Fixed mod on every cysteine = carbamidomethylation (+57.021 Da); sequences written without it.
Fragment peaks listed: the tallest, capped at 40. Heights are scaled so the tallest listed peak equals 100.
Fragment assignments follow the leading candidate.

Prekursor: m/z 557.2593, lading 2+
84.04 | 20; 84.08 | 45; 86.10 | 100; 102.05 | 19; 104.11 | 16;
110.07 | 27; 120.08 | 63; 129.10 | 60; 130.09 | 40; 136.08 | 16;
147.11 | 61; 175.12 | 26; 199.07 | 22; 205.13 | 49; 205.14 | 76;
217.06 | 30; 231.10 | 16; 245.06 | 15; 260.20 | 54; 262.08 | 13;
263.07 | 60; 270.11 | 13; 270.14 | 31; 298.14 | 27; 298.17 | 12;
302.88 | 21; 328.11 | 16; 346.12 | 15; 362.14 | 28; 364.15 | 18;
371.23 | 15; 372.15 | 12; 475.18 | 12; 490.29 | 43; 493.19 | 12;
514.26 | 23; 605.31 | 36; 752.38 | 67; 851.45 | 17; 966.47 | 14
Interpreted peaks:
- y1 +K, 147.11
- y2 +L, 260.20
- y4 +TE, 490.29
- y5 +D, 605.31
- y6 +F, 752.38
- y7 +V, 851.45
- y8 +N[+0.9840], 966.47
- b2 +M[+15.9949]N[+0.9840], 263.07
- b3 +V, 362.14
- y1-H2O, 129.10
- y1-NH3, 130.09
- y3-H2O, 371.23
- b2-CH4SO, 199.07
- b2-H2O, 245.06
- b3-CH4SO, 298.14
- int(TE), 231.10
- int(DTE-H2O), 328.11
- int(DTE), 346.12
- int(FDT), 364.15
- int(FDTE), 493.19
- immonium E-H2O, 84.04
- immonium K-NH3, 84.08
- immonium L/I, 86.10
- immonium E, 102.05
- immonium F, 120.08
Leading candidate: M[+15.9949]N[+0.9840]VFDTELK
Match confidence: 99%
Close rivals: none
Matched intensity: 70%; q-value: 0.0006; Species: Mus musculus; Precursor neutral mass: 1112.504 Da

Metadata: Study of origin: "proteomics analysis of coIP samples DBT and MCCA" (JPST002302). The origin of the sample is Mus musculus. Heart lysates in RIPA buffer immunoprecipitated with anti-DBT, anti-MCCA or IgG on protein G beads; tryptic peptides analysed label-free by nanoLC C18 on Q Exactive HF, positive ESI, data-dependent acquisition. Experimental condition: treatment: anti-MCCA antibody pull-down. The proteins underwent trypsin digestion. Which fragmentation method? HCD.